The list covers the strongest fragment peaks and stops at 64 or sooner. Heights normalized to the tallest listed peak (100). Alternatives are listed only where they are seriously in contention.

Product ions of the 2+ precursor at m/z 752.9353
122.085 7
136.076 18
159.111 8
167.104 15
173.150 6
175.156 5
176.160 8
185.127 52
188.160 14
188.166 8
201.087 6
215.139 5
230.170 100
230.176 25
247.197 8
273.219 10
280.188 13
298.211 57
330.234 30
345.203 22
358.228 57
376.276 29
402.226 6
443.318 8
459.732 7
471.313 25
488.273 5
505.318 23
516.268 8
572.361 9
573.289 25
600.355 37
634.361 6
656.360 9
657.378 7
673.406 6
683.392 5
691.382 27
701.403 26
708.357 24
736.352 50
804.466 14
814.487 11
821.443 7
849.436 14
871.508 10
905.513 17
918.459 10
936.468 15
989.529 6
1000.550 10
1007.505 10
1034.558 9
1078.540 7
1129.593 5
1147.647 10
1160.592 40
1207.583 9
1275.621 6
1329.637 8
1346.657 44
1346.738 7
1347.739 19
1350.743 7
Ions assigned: intact tag at 230.170; b1 at 358.228; b3 at 600.355; a1 at 330.234; y1 at 376.276; y4 at 691.382; b4 at 701.403; b2 at 471.313; y2 at 505.318; y6 at 905.513; y5 at 804.466; b5 at 814.487; b7 at 1000.550; y8 at 1147.647; b6 at 871.508; y7 at 1034.558; a3 at 572.361; a2 at 443.318; a4 at 673.406; y3 at 634.361; b4-H2O at 683.392; b8 at 1129.593
Suggested sequence: [+229.1629]-QLETLGQ[+0.9840]EK[+229.1629] 0.99
Modified residues: a TMT 6/10/11-plex tag on the N-terminus, deamidation on Q7 and a TMT 6/10/11-plex tag on K9
Elemental formula: C60[13C]8H115N13[15N]2O22
Monoisotopic mass: 1503.8550 Da
Share of listed intensity explained: 43%
Bond coverage: 8 of 8
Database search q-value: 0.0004
Source protein: Keratin, type II cytoskeletal 8 (KRT8, P05787)
Position in protein: 150-158
Neutral mass: 1503.856 Da

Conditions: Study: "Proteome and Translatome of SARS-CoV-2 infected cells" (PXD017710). The sample was obtained from Homo sapiens. Experimental condition: run type: fraction series; material: cells; fraction: 2. enzyme=trypsin. The instrument was Q Exactive HF, and the fragmentation method was HCD.